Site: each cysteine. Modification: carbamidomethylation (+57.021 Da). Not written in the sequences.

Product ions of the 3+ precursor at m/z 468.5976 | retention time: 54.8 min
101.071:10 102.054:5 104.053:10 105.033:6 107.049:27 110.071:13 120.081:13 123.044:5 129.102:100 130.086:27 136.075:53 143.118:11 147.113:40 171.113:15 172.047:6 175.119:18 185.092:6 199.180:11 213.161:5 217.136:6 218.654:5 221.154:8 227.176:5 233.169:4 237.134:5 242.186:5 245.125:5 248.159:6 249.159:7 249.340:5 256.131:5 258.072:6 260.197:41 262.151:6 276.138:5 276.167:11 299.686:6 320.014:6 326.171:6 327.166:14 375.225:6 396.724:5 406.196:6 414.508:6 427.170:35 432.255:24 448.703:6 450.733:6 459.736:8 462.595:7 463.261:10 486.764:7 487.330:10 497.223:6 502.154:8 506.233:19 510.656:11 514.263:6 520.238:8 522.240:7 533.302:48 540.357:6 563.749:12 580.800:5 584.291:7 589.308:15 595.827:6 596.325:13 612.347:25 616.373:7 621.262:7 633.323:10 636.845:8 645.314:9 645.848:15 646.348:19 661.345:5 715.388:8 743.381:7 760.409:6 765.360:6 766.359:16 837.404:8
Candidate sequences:
1. LLNRDMKTGLSR (0.99)
Formula: C58H106N20O18S | Theoretical neutral mass: 1402.7715 Da | Error: -0.4 ppm | Share of listed intensity explained: 25% | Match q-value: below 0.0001 | Species: Homo sapiens | Residues whose order the peaks leave open: N3-R4, G9-L10
Matched peaks: 104.053: immonium M, 175.119: y1, 199.180: a2, 227.176: b2, 245.125: y2-NH3, 249.159: b4^2, 262.151: y2, 396.724: y7^2, 432.255: y4, 462.595: prec-H2O^3, 486.764: b8^2, 533.302: y5, 580.800: y10-NH3^2, 589.308: y10^2, 612.347: b5, 636.845: y11-H2O^2, 645.848: y11^2, 646.348: y11^2+i, 715.388: a6, 743.381: b6

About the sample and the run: Species in the dataset: Homo sapiens and Mus musculus. Protease used: trypsin. Data were collected on Q Exactive.